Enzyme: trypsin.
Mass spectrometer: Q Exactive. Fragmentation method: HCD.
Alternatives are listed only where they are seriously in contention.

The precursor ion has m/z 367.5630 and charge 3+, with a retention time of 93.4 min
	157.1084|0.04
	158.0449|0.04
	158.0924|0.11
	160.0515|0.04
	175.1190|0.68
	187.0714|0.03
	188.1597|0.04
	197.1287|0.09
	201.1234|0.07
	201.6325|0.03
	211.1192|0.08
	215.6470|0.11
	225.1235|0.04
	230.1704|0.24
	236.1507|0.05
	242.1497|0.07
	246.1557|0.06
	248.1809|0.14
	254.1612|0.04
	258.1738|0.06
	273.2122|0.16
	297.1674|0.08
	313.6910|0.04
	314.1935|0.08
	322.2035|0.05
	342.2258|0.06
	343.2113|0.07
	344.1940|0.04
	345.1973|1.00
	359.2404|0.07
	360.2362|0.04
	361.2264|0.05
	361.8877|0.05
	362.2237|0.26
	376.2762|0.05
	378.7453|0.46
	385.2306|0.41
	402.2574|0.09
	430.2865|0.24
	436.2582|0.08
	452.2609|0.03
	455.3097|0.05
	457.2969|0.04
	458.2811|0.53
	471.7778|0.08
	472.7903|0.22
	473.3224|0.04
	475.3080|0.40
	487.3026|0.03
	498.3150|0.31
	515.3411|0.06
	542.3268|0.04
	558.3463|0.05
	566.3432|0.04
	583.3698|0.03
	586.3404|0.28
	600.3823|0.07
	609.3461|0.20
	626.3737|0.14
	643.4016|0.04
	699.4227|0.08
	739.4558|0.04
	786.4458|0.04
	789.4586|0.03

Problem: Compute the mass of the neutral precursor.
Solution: By the relation M = (m/z − 1.00728) × 3, M is 1099.667 Da.

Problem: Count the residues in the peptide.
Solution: Peptide length = 7 residues.

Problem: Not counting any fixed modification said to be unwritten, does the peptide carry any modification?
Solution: The answer is yes: a TMT 6/10/11-plex tag on the N-terminus.

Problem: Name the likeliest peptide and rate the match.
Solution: {"[+229.1629]-DIQLARR": "99%"}

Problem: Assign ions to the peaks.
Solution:
  175.1190 y1
  402.2574 y3
  201.6325 y3^2+
  515.3411 y4
  258.1738 y4^2+
  643.4016 y5
  322.2035 y5^2+
  378.7453 y6^2+
  345.1973 b1
  458.2811 b2
  586.3404 b3
  699.4227 b4
  157.1084 y1-H2O
  158.0924 y1-NH3
  314.1935 y2-NH3
  385.2306 y3-NH3
  498.3150 y4-NH3
  626.3737 y5-NH3
  313.6910 y5-NH3^2+
  739.4558 y6-NH3
  430.2865 a2
  558.3463 a3
  361.8877 precursor-NH3^3+
  242.1497 internal-IQ
  230.1704 whole tag

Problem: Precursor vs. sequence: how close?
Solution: The calculated m/z comes out at 367.5628, for an error of +0.6 ppm.

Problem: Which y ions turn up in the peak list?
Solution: y1, y3, y4, y5 and y6.

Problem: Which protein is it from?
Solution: Histone H3.3 (H3-3A, P84243), residues 124 to 130; number of other genes with the same peptide: 4.